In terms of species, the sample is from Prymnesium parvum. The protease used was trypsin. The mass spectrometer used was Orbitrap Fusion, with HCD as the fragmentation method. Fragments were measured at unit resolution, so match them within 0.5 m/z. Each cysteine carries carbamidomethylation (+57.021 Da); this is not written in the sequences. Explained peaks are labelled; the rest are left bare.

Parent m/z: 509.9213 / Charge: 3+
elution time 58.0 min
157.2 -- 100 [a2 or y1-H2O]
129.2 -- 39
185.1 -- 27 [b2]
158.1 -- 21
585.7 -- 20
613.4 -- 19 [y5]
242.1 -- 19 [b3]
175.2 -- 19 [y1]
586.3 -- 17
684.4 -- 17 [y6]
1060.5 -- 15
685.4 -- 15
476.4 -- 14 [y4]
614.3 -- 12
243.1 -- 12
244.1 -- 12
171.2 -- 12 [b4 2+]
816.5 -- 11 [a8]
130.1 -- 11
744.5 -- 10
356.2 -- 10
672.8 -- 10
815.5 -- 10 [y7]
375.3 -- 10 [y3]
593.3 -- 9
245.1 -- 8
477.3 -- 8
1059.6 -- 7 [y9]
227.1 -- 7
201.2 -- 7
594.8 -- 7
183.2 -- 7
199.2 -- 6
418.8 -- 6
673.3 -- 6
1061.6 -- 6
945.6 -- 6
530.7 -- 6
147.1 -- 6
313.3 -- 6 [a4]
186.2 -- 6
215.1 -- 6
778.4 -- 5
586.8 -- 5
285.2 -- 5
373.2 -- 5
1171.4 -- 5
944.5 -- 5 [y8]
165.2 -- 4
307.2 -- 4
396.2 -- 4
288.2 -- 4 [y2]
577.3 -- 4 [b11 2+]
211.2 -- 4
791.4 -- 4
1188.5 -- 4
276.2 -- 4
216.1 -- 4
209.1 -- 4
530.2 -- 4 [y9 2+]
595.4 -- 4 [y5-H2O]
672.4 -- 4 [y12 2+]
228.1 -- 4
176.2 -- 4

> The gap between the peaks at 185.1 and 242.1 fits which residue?
A residue mass of 57.0, that of glycine (G), matches the observed gap of 57.0.

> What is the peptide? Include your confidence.
ALGVQDEMAHTSIR (very strong)